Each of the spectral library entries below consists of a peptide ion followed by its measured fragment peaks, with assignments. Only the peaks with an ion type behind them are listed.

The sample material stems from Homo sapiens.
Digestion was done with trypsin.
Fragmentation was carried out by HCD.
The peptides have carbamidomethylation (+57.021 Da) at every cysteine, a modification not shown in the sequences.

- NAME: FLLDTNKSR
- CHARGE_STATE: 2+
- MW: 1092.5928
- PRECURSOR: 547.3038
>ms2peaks
946.526 | 0.04 (y8); 833.447 | 0.71 (y7);
816.424 | 0.03 (y7-NH3); 720.361 | 0.47 (y6);
702.351 | 0.10 (y6-H2O); 605.337 | 0.31 (y5);
588.306 | 0.03 (y5-NH3); 504.286 | 0.08 (y4);
473.769 | 0.11 (y8++); 417.227 | 0.29 (y7++);
408.223 | 0.03 (b7-NH3++); 390.246 | 0.03 (y3);
360.679 | 0.03 (y6++); 303.172 | 0.08 (y5++);
261.159 | 0.33 (b2); 233.165 | 0.82 (a2);
229.118 | 0.03 (internal-LD); 217.083 | 0.04 (internal-DT);
216.099 | 0.03 (internal-TN); 201.123 | 0.12 (internal-LD-CO);
175.120 | 0.16 (y1); 120.081 | 1.00 (imm(F))
Estimated probability: 0.99